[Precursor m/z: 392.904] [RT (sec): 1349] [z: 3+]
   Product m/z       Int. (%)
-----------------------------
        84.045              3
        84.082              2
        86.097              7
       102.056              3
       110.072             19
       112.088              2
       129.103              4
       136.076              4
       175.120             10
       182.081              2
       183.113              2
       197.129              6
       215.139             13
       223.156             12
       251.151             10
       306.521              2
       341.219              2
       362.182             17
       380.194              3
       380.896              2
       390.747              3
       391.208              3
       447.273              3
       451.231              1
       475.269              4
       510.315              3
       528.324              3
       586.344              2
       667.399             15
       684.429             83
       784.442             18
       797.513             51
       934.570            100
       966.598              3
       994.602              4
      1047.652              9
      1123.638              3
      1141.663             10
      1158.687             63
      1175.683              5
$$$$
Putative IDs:
1. ELHIPQKRR 0.99
Modifications: none; Elemental formula: C51H89N19O13; Theoretical neutral mass: 1175.6887 Da; Matched intensity: 72%; Protein match: Serine/threonine-protein kinase 35 (STK35, Q8TDR2); Location: 487-495; Taxon: Homo sapiens; Order taken from the database: P5-R8
Interpreted peaks: 175.12: y1 +R; 684.43: y5; 797.51: y6 +I; 934.57: y7 +H; 1047.65: y8 +L; 380.19: b3 +ELH; 667.40: y5-NH3; 390.75: y6-NH3++; 362.18: b3-H2O; 475.27: b4-H2O; 102.06: a1; 215.14: a2; 223.16: int(LH-CO); 251.15: int(LH); 510.32: int(PQKR); 84.05: imm. E-H2O; 84.08: imm. K-NH3; 86.10: imm. L/I; 110.07: imm. H; 112.09: imm. R-NH3

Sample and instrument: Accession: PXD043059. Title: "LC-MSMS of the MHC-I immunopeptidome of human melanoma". The origin of the sample is Homo sapiens. Sample details: extract: MHC class I immunoprecipitated peptides. These are peptides measured without any protease digest. Acquisition instrument: orbitrap.